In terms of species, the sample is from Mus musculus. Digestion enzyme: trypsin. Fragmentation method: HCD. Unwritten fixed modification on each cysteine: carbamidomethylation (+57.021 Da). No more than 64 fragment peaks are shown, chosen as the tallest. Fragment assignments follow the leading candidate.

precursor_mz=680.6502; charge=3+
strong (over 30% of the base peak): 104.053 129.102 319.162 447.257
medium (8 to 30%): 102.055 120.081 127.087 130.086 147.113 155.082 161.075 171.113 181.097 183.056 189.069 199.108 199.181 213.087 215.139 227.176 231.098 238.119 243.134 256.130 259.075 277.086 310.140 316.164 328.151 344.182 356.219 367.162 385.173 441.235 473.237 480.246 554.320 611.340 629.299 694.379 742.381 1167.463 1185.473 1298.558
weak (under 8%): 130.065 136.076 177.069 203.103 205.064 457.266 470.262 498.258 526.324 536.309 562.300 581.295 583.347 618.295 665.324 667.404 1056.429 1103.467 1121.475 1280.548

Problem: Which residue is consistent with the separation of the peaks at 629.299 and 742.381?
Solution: The spacing comes out at 113.082. That corresponds to leucine or isoleucine (L/I), residue mass 113.084.

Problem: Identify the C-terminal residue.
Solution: K, that is, lysine.

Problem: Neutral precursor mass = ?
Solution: M = (m/z − 1.00728) × 3 = 2038.929 Da.

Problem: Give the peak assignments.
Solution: 104.053: imm(M), 129.102: y1-H2O, 319.162: y3, 447.257: y4, 328.151: internal PTE, 441.235: internal PTEL, 147.113: y1, 554.320: internal PTELL, 102.055: imm(E), 344.182: internal TEL, 629.299: b6, 1185.473: y9, 238.119: internal GPT-H2O, 189.069: b2, 310.140: internal PTE-H2O, 130.086: y1-NH3, 385.173: internal GPTE, 356.219: internal ELL, 1167.463: y9-H2O, 256.130: internal GPT, 161.075: a2, 1298.558: y10, 742.381: b7, 457.266: internal TELL, 1121.475: y9-CH4SO, 1056.429: y8, 665.324: y5, 667.404: internal PTELLI, 1280.548: y10-H2O

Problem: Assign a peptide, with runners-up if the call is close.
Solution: MGPTELLIEM(ox)EDW(diox)KGDK (90%)

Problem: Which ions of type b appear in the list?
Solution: b2, b6 and b7.

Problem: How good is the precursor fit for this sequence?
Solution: Taking 680.6482 as the calculated m/z, the error equals +3.0 ppm.

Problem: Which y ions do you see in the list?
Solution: y1, y3, y4, y5, y8, y9 and y10.

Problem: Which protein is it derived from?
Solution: Fibrinogen beta chain (Fgb, Q8K0E8), residues 325 to 341.